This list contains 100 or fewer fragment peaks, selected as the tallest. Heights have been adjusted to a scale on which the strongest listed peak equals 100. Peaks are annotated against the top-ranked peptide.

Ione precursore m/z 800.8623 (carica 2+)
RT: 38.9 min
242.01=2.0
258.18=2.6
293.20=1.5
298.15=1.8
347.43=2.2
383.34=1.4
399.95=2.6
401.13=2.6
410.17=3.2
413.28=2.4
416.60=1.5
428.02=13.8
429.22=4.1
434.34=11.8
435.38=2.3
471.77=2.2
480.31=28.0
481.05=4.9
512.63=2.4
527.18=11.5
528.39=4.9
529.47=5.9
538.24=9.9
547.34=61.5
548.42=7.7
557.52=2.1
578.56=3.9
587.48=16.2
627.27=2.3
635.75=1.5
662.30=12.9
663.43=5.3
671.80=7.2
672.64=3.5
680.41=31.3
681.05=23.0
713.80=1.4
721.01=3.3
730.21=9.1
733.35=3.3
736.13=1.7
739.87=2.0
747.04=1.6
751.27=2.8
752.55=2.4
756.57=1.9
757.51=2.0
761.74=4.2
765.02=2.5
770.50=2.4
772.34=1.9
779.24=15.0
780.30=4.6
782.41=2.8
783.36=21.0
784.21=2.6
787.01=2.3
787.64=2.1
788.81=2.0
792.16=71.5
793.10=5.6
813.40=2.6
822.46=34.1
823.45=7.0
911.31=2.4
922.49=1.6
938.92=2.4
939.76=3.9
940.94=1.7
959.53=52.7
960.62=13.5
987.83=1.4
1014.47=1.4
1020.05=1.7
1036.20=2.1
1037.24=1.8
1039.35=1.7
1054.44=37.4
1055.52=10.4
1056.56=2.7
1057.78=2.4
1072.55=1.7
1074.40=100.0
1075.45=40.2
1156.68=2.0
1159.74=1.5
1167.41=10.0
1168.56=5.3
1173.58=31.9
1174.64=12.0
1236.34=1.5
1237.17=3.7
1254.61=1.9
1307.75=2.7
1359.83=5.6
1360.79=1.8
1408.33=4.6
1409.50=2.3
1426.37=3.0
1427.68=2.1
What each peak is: [(434.34, "y4"), (547.34, "y5"), (662.30, "y6"), (822.46, "y7"), (959.53, "y8"), (480.31, "y8^2"), (1074.40, "y9"), (1173.58, "y10"), (587.48, "y10^2"), (680.41, "y11^2"), (730.21, "y12^2"), (428.02, "b3"), (527.18, "b4"), (779.24, "b6"), (1054.44, "b8"), (1167.41, "b9"), (258.18, "y2-H2O"), (410.17, "b3-H2O"), (792.16, "prec-H2O^2"), (429.22, "b3 13C"), (435.38, "y4 13C"), (548.42, "y5 13C"), (663.43, "y6 13C"), (780.30, "b6 13C"), (823.45, "y7 13C"), (960.62, "y8 13C"), (1055.52, "b8 13C"), (1075.45, "y9 13C"), (1168.56, "b9 13C"), (1174.64, "y10 13C")]
Top candidate: (fo)-NVWVDHC(cam)DLSATR 90%
Backbone bonds with an ion: 9 of 12 | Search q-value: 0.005 | Neutral mass: 1599.710 Da | Order not shown by the fragments: S10-R13

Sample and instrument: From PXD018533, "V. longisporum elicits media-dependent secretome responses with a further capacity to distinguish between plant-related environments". The sample originates from Verticillium longisporum. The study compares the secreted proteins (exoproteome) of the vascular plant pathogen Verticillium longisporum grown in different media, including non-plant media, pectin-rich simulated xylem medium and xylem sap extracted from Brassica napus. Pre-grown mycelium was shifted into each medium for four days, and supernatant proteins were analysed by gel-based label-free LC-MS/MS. Supernatant proteins precipitated with TCA/acetone, separated by 12% SDS-PAGE, lanes cut into ten slices, in-gel trypsin digestion; C18 PepMap nano-LC with LTQ Velos Pro MS/MS; Proteome Discoverer Sequest/Mascot search, spectral counting. The peptides come from proteins digested with trypsin. The mass spectrometer used was LTQ Orbitrap Velos, with CID as the fragmentation method. Fragment masses are of low resolution, good to about 0.5 m/z.